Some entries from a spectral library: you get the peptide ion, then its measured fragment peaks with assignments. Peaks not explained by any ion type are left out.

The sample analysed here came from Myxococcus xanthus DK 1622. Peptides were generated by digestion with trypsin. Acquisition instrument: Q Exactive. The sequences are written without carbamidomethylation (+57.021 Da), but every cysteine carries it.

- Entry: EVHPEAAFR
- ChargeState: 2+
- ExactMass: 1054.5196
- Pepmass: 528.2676
|M/Z|RelativeIntensity|ion|
|---:|---:|---:|
|84.045|3|imm(E-18)|
|102.055|4|a1|
|110.072|100|imm(H)|
|112.087|3|imm(R-17)|
|120.081|7|imm(F)|
|158.092|3|y1-17|
|175.119|19|y1|
|199.107|2|int. PE-28|
|201.087|2|int. EA|
|201.123|10|a2|
|209.140|3|int. VH-28|
|227.102|4|int. PE|
|235.119|4|int. HP|
|237.134|6|int. VH|
|298.139|3|int. PEA|
|305.161|2|y2-17|
|322.188|4|y2|
|345.682|9|y6^2|
|348.167|19|b3-18|
|366.177|22|b3|
|369.177|2|int. PEAA|
|405.207|9|y7-18^2|
|414.211|15|y7^2|
|464.262|10|y4|
|519.261|9|precursor-18^2|
|593.301|5|y5|
|673.330|2|y6-17|
|690.357|81|y6|
|827.413|4|y7|
Match probability: 0.99

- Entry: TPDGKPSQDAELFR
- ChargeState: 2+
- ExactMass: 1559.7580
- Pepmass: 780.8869
|M/Z|RelativeIntensity|ion|
|---:|---:|---:|
|120.081|3|imm(F)|
|171.113|11|a2|
|175.119|15|y1|
|186.124|9|int. GK|
|199.108|10|b2|
|213.087|5|int. PD|
|270.108|4|int. PDG|
|296.124|5|b3-18|
|301.151|3|int. DGK|
|314.135|14|b3|
|371.156|11|b4|
|398.204|11|int. PDGK|
|435.272|4|y3|
|481.241|3|b5-18|
|499.251|31|b5|
|624.323|5|y11^2|
|635.350|4|y5|
|730.359|3|y13^2|
|965.471|4|y8|
|1062.520|100|y9|
Match probability: 0.99

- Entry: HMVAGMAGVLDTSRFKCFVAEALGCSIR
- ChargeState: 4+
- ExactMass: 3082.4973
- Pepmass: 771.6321
|M/Z|RelativeIntensity|ion|
|---:|---:|---:|
|228.135|9|int. VAG|
|241.112|13|a2|
|242.151|9|int. ALG|
|269.106|76|b2|
|300.154|7|int. VAE|
|349.659|11|b7^2|
|350.165|27|b3-18|
|368.177|13|b3|
|378.174|9|b8^2|
|380.193|7|y7-17^2|
|439.217|9|b4|
|592.288|88|y5|
|627.282|12|b6|
|698.323|12|b7|
|705.373|48|y6|
|737.329|8|b8-18|
|755.328|50|b8|
|776.412|59|y7|
|850.429|11|b24^3|
|851.421|24|b16^2|
|854.395|48|b9|
|905.451|63|y8|
|976.488|100|y9|
|1075.556|22|y10|
|1115.568|10|y19^2|
|1116.061|20|y19^2+i|
|1193.612|10|y21^2|
Match probability: 0.99